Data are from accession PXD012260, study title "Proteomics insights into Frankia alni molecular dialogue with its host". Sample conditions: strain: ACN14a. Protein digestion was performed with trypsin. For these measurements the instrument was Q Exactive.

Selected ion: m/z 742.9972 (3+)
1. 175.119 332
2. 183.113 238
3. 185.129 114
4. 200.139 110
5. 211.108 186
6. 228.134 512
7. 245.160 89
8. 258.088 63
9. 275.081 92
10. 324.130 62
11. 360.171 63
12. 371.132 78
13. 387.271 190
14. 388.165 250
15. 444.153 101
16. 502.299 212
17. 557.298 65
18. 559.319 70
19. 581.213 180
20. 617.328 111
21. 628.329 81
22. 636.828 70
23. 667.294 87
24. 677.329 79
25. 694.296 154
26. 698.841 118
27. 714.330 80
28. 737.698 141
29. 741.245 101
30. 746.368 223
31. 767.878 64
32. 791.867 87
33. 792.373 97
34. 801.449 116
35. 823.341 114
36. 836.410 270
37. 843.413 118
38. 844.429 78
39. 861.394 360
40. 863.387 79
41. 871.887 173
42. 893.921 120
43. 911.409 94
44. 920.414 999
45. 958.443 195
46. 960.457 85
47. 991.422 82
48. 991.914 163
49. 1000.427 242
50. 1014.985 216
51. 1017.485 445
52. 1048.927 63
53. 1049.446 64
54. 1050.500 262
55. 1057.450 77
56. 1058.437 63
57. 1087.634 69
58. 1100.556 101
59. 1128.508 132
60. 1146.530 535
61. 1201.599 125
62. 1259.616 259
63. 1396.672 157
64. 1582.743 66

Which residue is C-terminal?
Residue: arginine (R).

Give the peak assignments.
y1 (175.119) | y3 (387.271) | y4 (502.299) | y5 (617.328) | y6 (746.368) | y7 (861.394) | y8 (960.457) | y9 (1017.485) | y10 (1146.530) | y11 (1259.616) | y12 (1396.672) | y12^2 (698.841) | y14 (1582.743) | y14^2 (791.867) | y15^2 (871.887) | y16^2 (920.414) | y17^2 (1000.427) | y18^2 (1057.450) | b2 (228.134) | b3 (388.165) | y10-18 (1128.508) | y16-18^2 (911.409) | y17-18^2 (991.422) | y17-17^2 (991.914) | y18-17^2 (1048.927) | b2-17 (211.108) | a2 (200.139) | a3 (360.171) | int. C(cam)P (258.088) | int. NC(cam) (275.081) | int. GEH (324.130) | int. PC(cam)GE (444.153) | int. PC(cam)GEH (581.213) | int. PC(cam)GEHI (694.296) | y14^2 M+1 (792.373)

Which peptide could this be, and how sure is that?
* LNC(cam)PC(cam)GEHIEGVDEDDLVR [99%]

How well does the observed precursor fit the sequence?
Calculated m/z: 742.9967; error: +0.7 ppm.

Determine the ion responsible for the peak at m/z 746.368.
You are looking at y6 at m/z 746.368, which corresponds to the last 6 residues (EDDLVR), charge 1+.